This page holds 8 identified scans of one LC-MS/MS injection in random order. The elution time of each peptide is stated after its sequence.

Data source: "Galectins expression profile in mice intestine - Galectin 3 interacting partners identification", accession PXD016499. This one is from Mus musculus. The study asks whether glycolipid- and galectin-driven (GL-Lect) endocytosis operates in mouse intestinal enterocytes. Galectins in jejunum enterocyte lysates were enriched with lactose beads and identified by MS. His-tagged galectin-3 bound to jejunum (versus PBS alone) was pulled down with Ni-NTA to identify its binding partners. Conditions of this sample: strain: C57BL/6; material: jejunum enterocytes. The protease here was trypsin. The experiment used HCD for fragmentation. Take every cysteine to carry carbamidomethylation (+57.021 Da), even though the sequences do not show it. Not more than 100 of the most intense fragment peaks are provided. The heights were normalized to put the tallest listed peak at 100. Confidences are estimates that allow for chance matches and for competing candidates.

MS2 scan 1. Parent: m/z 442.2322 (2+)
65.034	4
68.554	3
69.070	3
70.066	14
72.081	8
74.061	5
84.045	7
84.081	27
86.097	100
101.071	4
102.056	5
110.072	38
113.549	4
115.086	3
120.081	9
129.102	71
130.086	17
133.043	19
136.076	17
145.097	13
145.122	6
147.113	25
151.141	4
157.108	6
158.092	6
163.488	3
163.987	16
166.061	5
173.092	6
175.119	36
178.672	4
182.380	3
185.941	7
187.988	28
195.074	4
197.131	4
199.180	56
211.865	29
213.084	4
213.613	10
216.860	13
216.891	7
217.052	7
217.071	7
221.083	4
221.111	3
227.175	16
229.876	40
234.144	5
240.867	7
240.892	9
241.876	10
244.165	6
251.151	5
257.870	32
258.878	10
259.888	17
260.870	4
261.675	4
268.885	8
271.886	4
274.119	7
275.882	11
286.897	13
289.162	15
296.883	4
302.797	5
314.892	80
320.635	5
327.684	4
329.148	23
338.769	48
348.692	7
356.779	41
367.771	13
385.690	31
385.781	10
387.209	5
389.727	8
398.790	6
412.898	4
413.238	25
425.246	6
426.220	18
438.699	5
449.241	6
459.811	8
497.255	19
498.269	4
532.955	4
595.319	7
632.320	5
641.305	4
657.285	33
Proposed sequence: ILCAHGGR
Match probability: 99%
Fragment matches: 86.10 is imm(L/I) | 199.18 is a2 | 110.07 is imm(H) | 175.12 is y1 | 657.29 is y6 | 385.69 is y7++ | 329.15 is y6++ | 133.04 is imm(C(cam)) | 497.26 is y5 | 426.22 is y4 | 227.18 is b2 | 289.16 is y3 | 213.61 is y4++ | 157.11 is y1-H2O | 158.09 is y1-NH3 | 320.64 is y6-NH3++ | 387.21 is b3
tR = 18.4 min

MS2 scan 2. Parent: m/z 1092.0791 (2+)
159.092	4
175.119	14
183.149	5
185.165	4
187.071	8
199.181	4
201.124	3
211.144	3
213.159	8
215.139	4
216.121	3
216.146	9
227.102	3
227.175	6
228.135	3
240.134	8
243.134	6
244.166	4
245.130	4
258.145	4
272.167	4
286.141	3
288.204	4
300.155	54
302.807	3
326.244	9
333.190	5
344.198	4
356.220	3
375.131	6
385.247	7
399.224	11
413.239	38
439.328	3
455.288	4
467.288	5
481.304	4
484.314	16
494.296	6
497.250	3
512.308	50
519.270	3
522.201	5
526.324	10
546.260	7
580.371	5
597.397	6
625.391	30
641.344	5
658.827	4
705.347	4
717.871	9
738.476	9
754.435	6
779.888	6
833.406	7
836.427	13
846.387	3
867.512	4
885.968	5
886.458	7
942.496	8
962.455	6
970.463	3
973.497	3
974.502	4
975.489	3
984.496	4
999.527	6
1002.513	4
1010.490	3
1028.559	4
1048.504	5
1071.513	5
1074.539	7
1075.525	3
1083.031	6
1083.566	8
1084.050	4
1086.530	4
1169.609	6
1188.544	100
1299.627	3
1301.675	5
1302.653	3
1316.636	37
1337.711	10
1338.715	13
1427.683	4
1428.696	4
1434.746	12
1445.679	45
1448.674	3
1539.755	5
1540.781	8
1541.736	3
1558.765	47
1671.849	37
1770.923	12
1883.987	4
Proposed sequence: GELLVIIEKPEEQWWSAR
Match probability: 99%
Fragment matches: 1188.54 is y9 | 300.16 is b3 | 512.31 is b5 | 1558.77 is y12 | 1445.68 is y11 | 413.24 is b4 | 1316.64 is y10 | 1671.85 is y13 | 625.39 is b6 | 484.31 is a5 | 175.12 is y1 | 836.43 is y13++ | 1770.92 is y14 | 738.48 is b7 | 326.24 is int. LLV | 942.50 is y15++ | 1083.57 is p-NH3++ | 187.07 is b2 | 240.13 is int. EK-H2O | 213.16 is int. LV | 833.41 is y6 | 385.25 is a4 | 597.40 is a6 | 227.18 is int. LL | 243.13 is int. EL | 962.46 is y7 | 779.89 is y12++ | 494.30 is b5-H2O | 885.97 is y14++ | 333.19 is y3 | 199.18 is int. LL-CO | 1428.70 is y11-H2O 13C | 1427.68 is y11-H2O | 1883.99 is y15 | 705.35 is y5 | 185.17 is int. LV-CO | 258.15 is int. EK | 159.09 is imm(W) | 455.29 is int. ELLV | 658.83 is y10++ | 867.51 is b8 | 215.14 is int. EL-CO | 1541.74 is y12-NH3 | 439.33 is int. LLVI | 356.22 is int. ELL | 519.27 is y4 | 227.10 is int. PE
tR = 83.3 min

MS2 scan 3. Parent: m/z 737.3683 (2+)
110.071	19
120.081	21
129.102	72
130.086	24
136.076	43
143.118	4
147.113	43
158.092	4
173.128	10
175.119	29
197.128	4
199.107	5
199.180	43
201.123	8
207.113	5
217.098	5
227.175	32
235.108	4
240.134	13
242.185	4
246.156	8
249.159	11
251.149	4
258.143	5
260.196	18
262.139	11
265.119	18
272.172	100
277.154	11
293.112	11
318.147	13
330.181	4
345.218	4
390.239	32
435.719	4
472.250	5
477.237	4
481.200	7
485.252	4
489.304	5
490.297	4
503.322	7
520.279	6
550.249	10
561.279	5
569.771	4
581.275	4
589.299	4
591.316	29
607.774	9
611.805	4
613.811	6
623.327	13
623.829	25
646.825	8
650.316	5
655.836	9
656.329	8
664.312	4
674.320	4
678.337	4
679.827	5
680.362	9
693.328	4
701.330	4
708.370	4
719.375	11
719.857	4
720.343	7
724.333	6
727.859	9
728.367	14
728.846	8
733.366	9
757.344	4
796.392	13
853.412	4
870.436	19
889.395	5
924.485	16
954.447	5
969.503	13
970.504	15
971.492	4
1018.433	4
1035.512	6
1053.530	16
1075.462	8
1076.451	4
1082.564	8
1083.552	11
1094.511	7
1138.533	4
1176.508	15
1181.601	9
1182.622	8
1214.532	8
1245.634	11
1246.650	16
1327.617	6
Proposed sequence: YEKEKFEEMIK
Match probability: 99%
Fragment matches: 129.10 is y1-H2O | 136.08 is imm(Y) | 147.11 is y1 | 591.32 is y9++ | 130.09 is y1-NH3 | 120.08 is imm(F) | 260.20 is y2 | 265.12 is a2 | 1053.53 is y8 | 924.49 is y7 | 728.37 is p-H2O++ | 796.39 is y6 | 293.11 is b2 | 550.25 is b4 | 655.84 is y10++ | 1181.60 is y9 | 607.77 is b9++ | 1214.53 is b9 | 646.83 is y10-H2O++ | 728.85 is p-NH3++ | 1035.51 is y8-H2O | 1327.62 is b10 | 520.28 is y4 | 954.45 is b7 | 664.31 is b10++ | 678.34 is b5 | 242.19 is y2-H2O
tR = 36.3 min

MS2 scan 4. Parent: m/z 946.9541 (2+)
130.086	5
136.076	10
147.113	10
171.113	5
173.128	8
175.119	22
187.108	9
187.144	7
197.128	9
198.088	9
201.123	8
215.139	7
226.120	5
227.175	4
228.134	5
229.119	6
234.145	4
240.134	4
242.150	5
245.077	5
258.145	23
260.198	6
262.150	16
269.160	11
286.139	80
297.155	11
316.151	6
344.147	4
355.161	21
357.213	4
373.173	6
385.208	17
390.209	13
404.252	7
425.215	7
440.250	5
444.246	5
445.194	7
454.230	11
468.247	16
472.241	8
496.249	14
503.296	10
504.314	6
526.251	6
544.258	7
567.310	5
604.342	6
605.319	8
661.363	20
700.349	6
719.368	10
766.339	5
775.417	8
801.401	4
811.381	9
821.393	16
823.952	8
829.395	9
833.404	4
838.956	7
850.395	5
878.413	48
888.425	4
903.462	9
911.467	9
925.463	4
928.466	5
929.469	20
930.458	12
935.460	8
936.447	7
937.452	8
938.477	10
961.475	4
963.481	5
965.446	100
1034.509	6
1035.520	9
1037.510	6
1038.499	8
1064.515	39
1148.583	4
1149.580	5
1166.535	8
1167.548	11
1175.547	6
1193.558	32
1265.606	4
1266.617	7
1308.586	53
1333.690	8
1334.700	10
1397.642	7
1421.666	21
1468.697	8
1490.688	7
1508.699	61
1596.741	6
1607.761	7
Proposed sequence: DGLVSLDEVSGCGTLQSR
Match probability: 99%
Fragment matches: 965.45 is y9 | 286.14 is b3 | 1508.70 is y14 | 1308.59 is y12 | 878.41 is y8 | 1064.52 is y10 | 1193.56 is y11 | 258.15 is a3 | 175.12 is y1 | 1421.67 is y13 | 661.36 is y6 | 385.21 is b4 | 821.39 is y7 | 262.15 is y2 | 390.21 is y3 | 454.23 is b5-H2O | 503.30 is y4 | 187.11 is int. VS | 197.13 is int. TL-H2O | 811.38 is b8-H2O | 829.40 is b8 | 173.13 is int. SL-CO | 472.24 is b5 | 201.12 is int. SL | 187.14 is int. TL-CO | 1607.76 is y15 | 1490.69 is y14-H2O | 215.14 is int. TL | 445.19 is int. SLDE | 604.34 is y5 | 229.12 is int. LD | 1175.55 is y11-H2O | 700.35 is b7 | 316.15 is int. SLD | 373.17 is int. EVSG | 242.15 is int. LQ | 567.31 is b6-H2O | 245.08 is int. DE | 928.47 is b9 | 444.25 is a5 | 171.11 is int. GL | 357.21 is a4 | 344.15 is int. DEV | 801.40 is a8
tR = 73.0 min

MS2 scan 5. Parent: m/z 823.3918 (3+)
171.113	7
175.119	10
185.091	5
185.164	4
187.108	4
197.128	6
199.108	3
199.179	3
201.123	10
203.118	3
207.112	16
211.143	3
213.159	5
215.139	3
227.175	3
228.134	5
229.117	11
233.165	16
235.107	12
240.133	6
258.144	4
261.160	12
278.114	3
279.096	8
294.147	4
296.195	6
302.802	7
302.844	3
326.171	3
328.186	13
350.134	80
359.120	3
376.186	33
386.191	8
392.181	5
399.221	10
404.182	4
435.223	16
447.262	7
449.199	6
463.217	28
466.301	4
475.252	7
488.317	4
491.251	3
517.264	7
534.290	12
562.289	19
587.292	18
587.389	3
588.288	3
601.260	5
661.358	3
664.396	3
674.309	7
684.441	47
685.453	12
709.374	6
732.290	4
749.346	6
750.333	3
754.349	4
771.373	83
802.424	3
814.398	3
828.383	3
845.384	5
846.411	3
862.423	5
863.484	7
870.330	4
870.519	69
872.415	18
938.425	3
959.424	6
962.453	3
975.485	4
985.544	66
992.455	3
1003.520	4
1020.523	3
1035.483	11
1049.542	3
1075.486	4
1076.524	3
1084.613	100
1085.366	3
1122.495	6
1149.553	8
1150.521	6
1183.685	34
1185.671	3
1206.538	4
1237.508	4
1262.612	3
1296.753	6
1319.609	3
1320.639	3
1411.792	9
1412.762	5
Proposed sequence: FIDVPTLCEMLNYTPSPSNNR
Match probability: 99%
Fragment matches: 771.37 is y7 | 376.19 is b3 | 587.29 is y5 | 872.42 is y8 | 233.17 is a2 | 328.19 is int. IDV | 261.16 is b2 | 1035.48 is y9 | 175.12 is y1 | 386.19 is y7++ | 447.26 is a4 | 674.31 is y6 | 475.25 is b4 | 449.20 is int. YTPS | 601.26 is int. PTLCE | 1206.54 is b10 | 294.15 is y5++ | 754.35 is y7-NH3 | 1262.61 is y11
tR = 96.5 min

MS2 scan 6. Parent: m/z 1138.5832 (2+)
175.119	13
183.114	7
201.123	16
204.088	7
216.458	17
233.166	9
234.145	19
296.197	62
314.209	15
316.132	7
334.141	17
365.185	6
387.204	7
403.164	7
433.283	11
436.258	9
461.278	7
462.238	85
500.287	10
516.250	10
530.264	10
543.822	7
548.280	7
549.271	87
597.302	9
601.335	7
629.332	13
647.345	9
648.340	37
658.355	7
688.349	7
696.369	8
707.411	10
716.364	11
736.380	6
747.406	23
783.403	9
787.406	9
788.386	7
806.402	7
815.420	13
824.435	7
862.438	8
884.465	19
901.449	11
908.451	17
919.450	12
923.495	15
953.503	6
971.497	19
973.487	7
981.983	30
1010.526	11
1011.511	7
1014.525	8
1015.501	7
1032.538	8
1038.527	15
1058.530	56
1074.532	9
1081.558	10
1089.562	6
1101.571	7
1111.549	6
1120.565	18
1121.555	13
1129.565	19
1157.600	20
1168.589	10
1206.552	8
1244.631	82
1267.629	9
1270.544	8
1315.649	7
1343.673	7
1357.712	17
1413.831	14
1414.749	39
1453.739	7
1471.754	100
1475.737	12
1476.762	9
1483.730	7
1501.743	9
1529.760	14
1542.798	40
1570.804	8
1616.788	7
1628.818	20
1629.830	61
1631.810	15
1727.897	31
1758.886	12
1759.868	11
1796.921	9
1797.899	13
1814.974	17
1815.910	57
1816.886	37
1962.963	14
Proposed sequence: VTIFGESAGGISVSSHVVSPMSK
Match probability: 99%
Fragment matches: 1471.75 is y15 | 549.27 is y5 | 462.24 is y4 | 1244.63 is y12 | 296.20 is b3-H2O | 1629.83 is y17 | 1815.91 is y19 | 1058.53 is y10 | 1542.80 is y16 | 1414.75 is y14 | 648.34 is y6 | 1727.90 is b18 | 981.98 is y20++ | 747.41 is y7 | 1628.82 is b17 | 1157.60 is y11 | 971.50 is y9 | 884.47 is y8 | 234.15 is y2 | 908.45 is y19++ | 1357.71 is y13 | 334.14 is int. FGE | 201.12 is b2 | 1038.53 is y21++ | 314.21 is b3 | 1962.96 is y20 | 1529.76 is b16 | 629.33 is b6-H2O | 815.42 is y17++ | 1797.90 is y19-H2O | 919.45 is b10 | 1758.89 is y18 | 716.36 is b7-H2O | 901.45 is b10-H2O | 433.28 is a4 | 500.29 is b5-H2O | 787.41 is b8-H2O | 647.35 is b6 | 1796.92 is b19-H2O | 1032.54 is b11 | 862.44 is b9 | 1014.53 is b11-H2O | 1453.74 is y15-H2O | 461.28 is b4 | 183.11 is b2-H2O | 403.16 is int. SPMS | 316.13 is int. SPM | 736.38 is y15++ | 365.19 is y3
tR = 67.8 min

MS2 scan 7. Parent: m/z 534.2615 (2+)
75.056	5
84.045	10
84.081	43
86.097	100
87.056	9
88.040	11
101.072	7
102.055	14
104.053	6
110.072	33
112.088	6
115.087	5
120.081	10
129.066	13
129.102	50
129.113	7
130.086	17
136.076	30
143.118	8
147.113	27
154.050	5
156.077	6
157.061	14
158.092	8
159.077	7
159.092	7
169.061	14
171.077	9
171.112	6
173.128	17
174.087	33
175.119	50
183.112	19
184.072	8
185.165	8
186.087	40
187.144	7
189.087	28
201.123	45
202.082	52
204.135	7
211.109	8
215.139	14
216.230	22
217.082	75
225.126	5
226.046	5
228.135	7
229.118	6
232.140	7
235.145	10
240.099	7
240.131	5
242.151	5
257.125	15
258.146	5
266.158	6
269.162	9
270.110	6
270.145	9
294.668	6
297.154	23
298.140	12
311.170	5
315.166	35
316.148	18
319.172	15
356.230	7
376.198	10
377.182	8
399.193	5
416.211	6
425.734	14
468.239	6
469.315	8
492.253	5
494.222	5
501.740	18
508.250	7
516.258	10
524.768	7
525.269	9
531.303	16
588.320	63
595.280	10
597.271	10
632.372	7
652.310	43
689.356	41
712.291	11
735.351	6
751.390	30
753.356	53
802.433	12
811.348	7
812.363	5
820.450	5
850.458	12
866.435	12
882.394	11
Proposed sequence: NSLTGSSVM[+15.9949]R
Match probability: 99%
Fragment matches: 86.10 is imm(L/I) | 753.36 is y7 | 202.08 is b2 | 175.12 is y1 | 652.31 is y6 | 689.36 is y7-CH4SO | 315.17 is b3 | 174.09 is a2 | 297.15 is b3-H2O | 866.44 is y8 | 298.14 is b3-NH3 | 595.28 is y5 | 87.06 is a1 | 158.09 is y1-NH3 | 377.18 is y7++ | 184.07 is b2-H2O | 508.25 is y4 | 129.11 is imm(R) | 416.21 is b4 | 735.35 is y7-H2O | 112.09 is imm(R-NH3) | 104.05 is imm(M) | 468.24 is y9-H2O++ | 399.19 is b4-NH3
Probable second peptide in the scan: GQAVDYDGSR/2 at m/z 534.24, with 186.09 is b2 | 257.13 is b3 | 319.17 is y3 | 712.29 is y6 | 882.39 is y8
tR = 24.8 min

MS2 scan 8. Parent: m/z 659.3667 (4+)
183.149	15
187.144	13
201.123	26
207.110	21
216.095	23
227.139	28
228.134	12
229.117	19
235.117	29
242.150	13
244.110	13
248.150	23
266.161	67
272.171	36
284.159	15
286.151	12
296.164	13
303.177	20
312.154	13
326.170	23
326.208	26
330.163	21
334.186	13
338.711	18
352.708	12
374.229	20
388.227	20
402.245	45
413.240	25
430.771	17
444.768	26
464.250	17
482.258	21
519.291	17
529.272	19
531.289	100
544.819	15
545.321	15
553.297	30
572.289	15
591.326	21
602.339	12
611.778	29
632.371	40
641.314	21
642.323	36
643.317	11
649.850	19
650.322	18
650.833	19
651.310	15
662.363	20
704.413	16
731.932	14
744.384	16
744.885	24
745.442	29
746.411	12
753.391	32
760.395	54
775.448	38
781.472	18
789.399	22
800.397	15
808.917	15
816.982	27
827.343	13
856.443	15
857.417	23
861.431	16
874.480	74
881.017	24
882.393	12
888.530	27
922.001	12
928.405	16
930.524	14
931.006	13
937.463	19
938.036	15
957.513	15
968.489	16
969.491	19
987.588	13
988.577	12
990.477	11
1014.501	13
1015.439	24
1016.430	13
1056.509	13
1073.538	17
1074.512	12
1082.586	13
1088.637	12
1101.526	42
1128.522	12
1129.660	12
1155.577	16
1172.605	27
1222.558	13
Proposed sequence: HKPLDIALLQPHVVAQNTQEVQR
Match probability: 99%
Fragment matches: 531.29 is y4 | 266.16 is b2 | 760.40 is y6 | 402.25 is y3 | 775.45 is b7 | 642.32 is y5-NH3 | 753.39 is y13++ | 235.12 is int. PH | 888.53 is b8 | 816.98 is b15++ | 1172.61 is y10 | 444.77 is b8++ | 201.12 is int. LD-CO | 413.24 is int. LDIA | 744.89 is y13-NH3++ | 881.02 is b16++ | 248.15 is b2-H2O | 326.17 is int. PLD | 857.42 is y7-NH3 | 591.33 is b5 | 303.18 is y2 | 388.23 is b7++ | 229.12 is int. LD | 781.47 is b14++ | 1073.54 is y9 | 704.41 is b6 | 1155.58 is y10-NH3 | 744.38 is y13-H2O++ | 957.51 is y17-NH3++ | 938.04 is b17++ | 808.92 is y14-NH3++ | 731.93 is b13++ | 242.15 is int. LQ | 334.19 is int. PHV | 1056.51 is y9-NH3 | 296.16 is b5++ | 286.15 is y2-NH3 | 922.00 is y16-NH3++ | 1129.66 is b10 | 352.71 is b6++ | 228.13 is int. VQ
tR = 53.2 min